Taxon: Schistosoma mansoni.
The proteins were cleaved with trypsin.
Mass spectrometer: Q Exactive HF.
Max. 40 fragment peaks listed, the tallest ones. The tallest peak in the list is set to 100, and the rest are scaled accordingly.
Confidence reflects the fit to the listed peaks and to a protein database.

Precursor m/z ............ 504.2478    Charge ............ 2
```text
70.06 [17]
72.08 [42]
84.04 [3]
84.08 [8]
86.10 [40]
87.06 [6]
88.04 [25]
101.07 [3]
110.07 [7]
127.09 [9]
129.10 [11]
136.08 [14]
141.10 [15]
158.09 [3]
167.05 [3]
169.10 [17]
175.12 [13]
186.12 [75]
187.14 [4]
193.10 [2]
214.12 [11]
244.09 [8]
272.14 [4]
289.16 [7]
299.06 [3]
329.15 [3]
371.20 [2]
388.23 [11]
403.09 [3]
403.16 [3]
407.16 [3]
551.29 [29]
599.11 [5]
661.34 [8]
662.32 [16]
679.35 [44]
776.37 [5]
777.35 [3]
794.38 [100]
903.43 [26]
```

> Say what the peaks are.
72.08,imm V
84.04,imm Q-NH3
87.06,a1+
88.04,imm D
101.07,imm Q
136.08,imm Y
158.09,y1-NH3+
175.12,y1+
186.12,a2+
214.12,b2+
244.09,internal-DQ
272.14,y2-NH3+
289.16,y2+
329.15,b3+
371.20,y3-NH3+
388.23,y3+
407.16,internal-DQY
551.29,y4+
662.32,y5-NH3+
679.35,y5+
776.37,y6-H2O+
777.35,y6-NH3+
794.38,y6+

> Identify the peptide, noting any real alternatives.
NVDQYVNR, almost certain

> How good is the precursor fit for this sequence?
By calculation the m/z is 504.2489, which means an error of -2.1 ppm.

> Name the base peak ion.
m/z 794.38 is assigned as y6+, that is, the last 6 residues (DQYVNR), charge 1+.